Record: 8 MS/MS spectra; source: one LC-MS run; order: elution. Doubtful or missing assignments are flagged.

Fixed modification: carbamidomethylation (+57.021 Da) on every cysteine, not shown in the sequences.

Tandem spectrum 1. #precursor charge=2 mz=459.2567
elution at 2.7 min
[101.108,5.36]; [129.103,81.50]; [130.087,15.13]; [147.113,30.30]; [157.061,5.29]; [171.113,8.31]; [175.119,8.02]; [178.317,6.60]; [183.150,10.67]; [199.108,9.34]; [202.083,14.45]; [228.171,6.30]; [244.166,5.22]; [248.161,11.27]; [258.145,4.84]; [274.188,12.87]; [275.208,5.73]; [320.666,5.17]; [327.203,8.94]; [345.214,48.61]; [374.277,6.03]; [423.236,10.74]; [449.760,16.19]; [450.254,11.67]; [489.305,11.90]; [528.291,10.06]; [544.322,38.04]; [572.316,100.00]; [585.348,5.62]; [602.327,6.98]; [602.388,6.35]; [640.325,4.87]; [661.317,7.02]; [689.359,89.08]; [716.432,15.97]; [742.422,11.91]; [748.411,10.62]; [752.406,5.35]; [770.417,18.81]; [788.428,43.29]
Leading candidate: SNNIDVKK
Conf.: 99%
Next best: -
Modified residues: none | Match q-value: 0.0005 | Peptide ends: one end was not made by the enzyme | Order not fixed by the main ion series: S1-N2
Identified fragments: imm. K at 101.108; y1-H2O at 129.103; y1-NH3 at 130.087; y1 at 147.113; b2 at 202.083; y2 at 275.208; y3 at 374.277; p-H2O++ at 450.254; y4 at 489.305; y5 at 602.388; y6 at 716.432

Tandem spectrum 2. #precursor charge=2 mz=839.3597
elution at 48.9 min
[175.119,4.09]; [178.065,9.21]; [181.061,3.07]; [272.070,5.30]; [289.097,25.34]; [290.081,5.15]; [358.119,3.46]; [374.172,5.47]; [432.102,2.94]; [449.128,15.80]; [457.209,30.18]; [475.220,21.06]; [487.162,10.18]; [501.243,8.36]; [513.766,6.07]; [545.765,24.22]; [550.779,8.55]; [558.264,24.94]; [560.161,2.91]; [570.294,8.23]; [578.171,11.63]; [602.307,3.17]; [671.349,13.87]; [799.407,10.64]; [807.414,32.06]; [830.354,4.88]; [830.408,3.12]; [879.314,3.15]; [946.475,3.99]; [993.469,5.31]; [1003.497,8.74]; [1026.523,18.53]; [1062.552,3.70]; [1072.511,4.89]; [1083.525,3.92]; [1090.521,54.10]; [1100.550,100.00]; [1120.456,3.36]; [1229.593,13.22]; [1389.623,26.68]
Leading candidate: CQCEPGFQLGPNN(deam)R
Conf.: 75%
Next best: CQCEPGFQLGPN(deam)NR (confidence 20%)
The doubt is over which residue is modified.
Identified fragments under the best match: y1 at 175.119; b2-NH3 at 272.070; b2 at 289.097; internal-CE at 290.081; b3-NH3 at 432.102; b3 at 449.128; y4 at 501.243; y10++ at 550.779; y5 at 558.264; b4-H2O at 560.161; b4 at 578.171; y6 at 671.349; y7 at 799.407; p-H2O++ at 830.354; b7 at 879.314; y8 at 946.475; y9 at 1003.497; y10-NH3 at 1083.525; y10 at 1100.550; b9 at 1120.456; y11 at 1229.593; y12 at 1389.623

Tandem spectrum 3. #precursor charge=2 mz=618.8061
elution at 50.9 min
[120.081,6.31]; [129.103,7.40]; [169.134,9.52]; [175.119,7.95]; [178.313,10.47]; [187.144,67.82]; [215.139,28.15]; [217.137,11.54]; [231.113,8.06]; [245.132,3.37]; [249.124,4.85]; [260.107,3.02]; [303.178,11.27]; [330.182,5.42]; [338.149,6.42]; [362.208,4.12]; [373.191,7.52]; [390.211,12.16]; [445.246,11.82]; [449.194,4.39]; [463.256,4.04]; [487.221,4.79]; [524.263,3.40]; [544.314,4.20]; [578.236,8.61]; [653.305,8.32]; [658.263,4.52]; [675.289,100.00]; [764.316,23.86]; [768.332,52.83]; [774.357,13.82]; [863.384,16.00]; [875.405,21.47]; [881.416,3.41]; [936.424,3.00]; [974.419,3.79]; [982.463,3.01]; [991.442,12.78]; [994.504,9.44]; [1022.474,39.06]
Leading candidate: TIFTVPENCR
Conf.: 99%
Next best: -
Modified residues: only the fixed ones | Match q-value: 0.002 | Peptide ends: one end was not made by the enzyme | Order not fixed by the main ion series: T1-I2, N8-C9
Identified fragments: imm. F at 120.081; y1 at 175.119; a2 at 187.144; b2 at 215.139; internal-FT-H2O at 231.113; internal-FT at 249.124; y5++ at 338.149; b3 at 362.208; b4-H2O at 445.246; y3 at 449.194; b4 at 463.256; b5-H2O at 544.314; y4 at 578.236; y5-NH3 at 658.263; y5 at 675.289; y6 at 774.357; y7 at 875.405; y8 at 1022.474

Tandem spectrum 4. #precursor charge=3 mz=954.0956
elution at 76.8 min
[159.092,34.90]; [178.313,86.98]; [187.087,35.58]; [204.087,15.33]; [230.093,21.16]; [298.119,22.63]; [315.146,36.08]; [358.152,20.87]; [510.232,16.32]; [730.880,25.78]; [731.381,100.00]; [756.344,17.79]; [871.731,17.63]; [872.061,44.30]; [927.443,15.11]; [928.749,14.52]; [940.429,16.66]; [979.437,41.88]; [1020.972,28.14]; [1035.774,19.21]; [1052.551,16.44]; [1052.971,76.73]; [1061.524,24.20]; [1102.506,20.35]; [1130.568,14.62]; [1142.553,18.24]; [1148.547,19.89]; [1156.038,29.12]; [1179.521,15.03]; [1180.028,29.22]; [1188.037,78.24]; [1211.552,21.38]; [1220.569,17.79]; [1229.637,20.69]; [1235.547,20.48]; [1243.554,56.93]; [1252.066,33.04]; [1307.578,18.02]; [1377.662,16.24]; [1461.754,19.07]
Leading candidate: (carb)-WQQGNVFSCSVM(ox)HEALHNHYTQK
Conf.: 35%
Next best: -
Identified fragments: imm. W at 159.092; b1 at 230.093; b2 at 358.152; b6 at 756.344; y7 at 927.443; y16++ at 979.437; y17-CH4SO++ at 1020.972; y17++ at 1052.971; y18++ at 1102.506; y20-CH4SO++ at 1156.038; y20-NH3++ at 1179.521; y20-NH3++ 13C at 1180.028; y20++ at 1188.037; y21-NH3++ at 1243.554; y21++ at 1252.066; y22-NH3++ at 1307.578; y11 at 1377.662

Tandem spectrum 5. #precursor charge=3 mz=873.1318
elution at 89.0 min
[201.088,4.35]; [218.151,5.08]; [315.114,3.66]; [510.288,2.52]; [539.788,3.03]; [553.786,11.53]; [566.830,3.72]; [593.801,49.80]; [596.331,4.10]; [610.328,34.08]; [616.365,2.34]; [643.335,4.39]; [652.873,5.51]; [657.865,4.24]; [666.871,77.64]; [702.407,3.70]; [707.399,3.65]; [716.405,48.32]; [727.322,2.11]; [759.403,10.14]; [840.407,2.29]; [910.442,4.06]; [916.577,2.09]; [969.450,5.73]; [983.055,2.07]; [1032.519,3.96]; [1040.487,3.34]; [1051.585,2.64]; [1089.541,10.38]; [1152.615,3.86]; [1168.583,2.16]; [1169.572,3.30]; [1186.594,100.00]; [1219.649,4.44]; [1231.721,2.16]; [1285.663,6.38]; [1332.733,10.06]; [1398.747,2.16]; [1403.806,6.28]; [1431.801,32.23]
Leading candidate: AELSN(deam)HTRPVILVPGCLGNQLEAK
Conf.: 95%
Next best: -
Modified residues: deamidation on N5 | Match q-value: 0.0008 | Order not fixed by the main ion series: A1-E2, S4-N5, T7-R8, P9-V10, C16-L17, G18-E22, A23-K24
Identified fragments: b2 at 201.088; y2 at 218.151; internal-PGC at 315.114; b10++ at 553.786; y11++ at 593.801; b11++ at 610.328; y12++ at 643.335; b12-H2O++ at 657.865; b12++ at 666.871; b13-H2O++ at 707.399; b13++ at 716.405; y7 at 759.403; b8 at 910.442; y18++ at 983.055; y9 at 1032.519; y19++ at 1051.585; y10 at 1089.541; y21++ at 1152.615; y11-H2O at 1168.583; y11-NH3 at 1169.572; y11 at 1186.594; b11 at 1219.649; y12 at 1285.663; b12 at 1332.733; y13 at 1398.747; a13 at 1403.806; b13 at 1431.801

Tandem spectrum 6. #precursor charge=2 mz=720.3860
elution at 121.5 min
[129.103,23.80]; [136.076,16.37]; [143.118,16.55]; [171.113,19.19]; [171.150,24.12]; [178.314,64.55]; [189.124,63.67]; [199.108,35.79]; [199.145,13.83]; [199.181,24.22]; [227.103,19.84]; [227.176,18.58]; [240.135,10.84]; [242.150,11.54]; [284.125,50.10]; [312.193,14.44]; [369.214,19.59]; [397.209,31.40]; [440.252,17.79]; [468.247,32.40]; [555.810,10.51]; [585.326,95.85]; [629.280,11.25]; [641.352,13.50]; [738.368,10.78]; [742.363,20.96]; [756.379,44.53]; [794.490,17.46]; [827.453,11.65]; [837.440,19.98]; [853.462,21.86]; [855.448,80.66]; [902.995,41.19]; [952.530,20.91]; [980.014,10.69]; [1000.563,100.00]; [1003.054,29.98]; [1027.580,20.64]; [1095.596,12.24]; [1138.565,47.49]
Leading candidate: LIEEGVDVPEGLAV
Conf.: 90%
Next best: -
Modified residues: none | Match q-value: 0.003 | Peptide ends: one end was not made by the enzyme | Order not fixed by the main ion series: E3-V6, P9-G11, A13-V14
Identified fragments: y2-H2O at 171.113; y2 at 189.124; a2 at 199.181; b2 at 227.176; internal-GLA at 242.150; internal-PEG at 284.125; internal-PEGL at 397.209; internal-PEGLA at 468.247; y6 at 585.326; b6 at 641.352; b7-H2O at 738.368; b7 at 756.379; a8 at 827.453; b8-H2O at 837.440; b8 at 855.448; b11 at 1138.565

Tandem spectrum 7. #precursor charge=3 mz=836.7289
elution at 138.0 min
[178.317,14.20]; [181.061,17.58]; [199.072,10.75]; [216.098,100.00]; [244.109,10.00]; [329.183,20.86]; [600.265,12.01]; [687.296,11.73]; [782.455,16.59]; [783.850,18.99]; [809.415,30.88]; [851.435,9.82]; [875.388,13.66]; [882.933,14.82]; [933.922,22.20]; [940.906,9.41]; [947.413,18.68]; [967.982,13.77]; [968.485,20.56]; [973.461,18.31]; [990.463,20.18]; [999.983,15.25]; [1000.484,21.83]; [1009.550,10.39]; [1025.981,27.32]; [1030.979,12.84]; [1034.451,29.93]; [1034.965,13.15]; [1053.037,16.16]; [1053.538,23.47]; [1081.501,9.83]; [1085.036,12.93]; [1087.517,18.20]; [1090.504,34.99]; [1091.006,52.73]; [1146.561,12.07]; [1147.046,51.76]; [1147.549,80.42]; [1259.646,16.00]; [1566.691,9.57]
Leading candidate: SQLEAIFLRDWDSPYSHDLDT
Conf.: 90%
Next best: -
Modified residues: none | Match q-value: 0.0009 | Peptide ends: one end was not made by the enzyme | Order not fixed by the main ion series: S1-Q2, F7-D12, P14-Y15, H17-T21
Identified fragments: b2-NH3 at 199.072; b2 at 216.098; b3 at 329.183; y5 at 600.265; y6 at 687.296; y15++ at 933.922; y8 at 947.413; y16++ at 990.463; y17++ at 1025.981; y9 at 1034.451; y18-H2O++ at 1081.501; y18++ at 1090.504; y18++ 13C at 1091.006; y19++ at 1147.046; y19++ 13C at 1147.549

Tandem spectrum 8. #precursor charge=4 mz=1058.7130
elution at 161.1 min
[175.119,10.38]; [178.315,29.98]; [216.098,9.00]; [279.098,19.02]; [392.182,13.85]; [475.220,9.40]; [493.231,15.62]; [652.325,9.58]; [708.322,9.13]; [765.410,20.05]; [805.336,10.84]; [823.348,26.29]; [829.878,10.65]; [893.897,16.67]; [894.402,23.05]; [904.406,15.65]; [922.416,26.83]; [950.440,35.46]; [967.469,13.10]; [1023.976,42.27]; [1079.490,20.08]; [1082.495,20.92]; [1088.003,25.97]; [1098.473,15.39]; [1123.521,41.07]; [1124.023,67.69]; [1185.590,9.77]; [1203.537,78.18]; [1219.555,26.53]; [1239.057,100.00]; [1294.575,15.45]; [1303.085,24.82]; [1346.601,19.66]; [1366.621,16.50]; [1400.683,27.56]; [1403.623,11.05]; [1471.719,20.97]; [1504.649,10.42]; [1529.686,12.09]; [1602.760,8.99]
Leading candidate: YN(deam)LTSQDVGSGTSNNSQACAQFLEQYFHDSDLAQFMR picked at isotope +1
Conf.: 90%
Next best: -
Modified residues: deamidation on N2 | Order not fixed by the main ion series: Y1-N2, S5-Q6, G9-N14, E24-Q25, S30-D31, A33-M36
Identified fragments: y1 at 175.119; internal-SQ at 216.098; b2 at 279.098; b3 at 392.182; b4-H2O at 475.220; b4 at 493.231; y5 at 652.325; b6 at 708.322; y6 at 765.410; b7-H2O at 805.336; b7 at 823.348; y14++ at 893.897; y14++ 13C at 894.402; b8-H2O at 904.406; b8 at 922.416; y15++ at 950.440; y8 at 967.469; y16++ at 1023.976; y17-NH3++ at 1079.490; y9 at 1082.495; y17++ at 1088.003; y18++ at 1123.521; y18++ 13C at 1124.023; y19++ at 1203.537; y10 at 1219.555; y20++ at 1239.057; y21-NH3++ at 1294.575; y21++ at 1303.085; y22++ at 1346.601; y11 at 1366.621; y23++ at 1403.623; y12 at 1529.686

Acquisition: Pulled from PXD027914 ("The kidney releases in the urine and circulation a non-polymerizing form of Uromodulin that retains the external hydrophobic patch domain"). Species of origin: Homo sapiens. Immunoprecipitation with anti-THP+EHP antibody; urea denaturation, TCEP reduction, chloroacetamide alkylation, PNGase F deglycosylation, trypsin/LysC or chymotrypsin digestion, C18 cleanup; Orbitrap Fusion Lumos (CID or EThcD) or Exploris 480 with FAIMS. Conditions of this sample: method: Orbitrap Fusion Lumos, trypsin digest, EThcD. Enzymatic digestion was performed using trypsin. These are HCD spectra.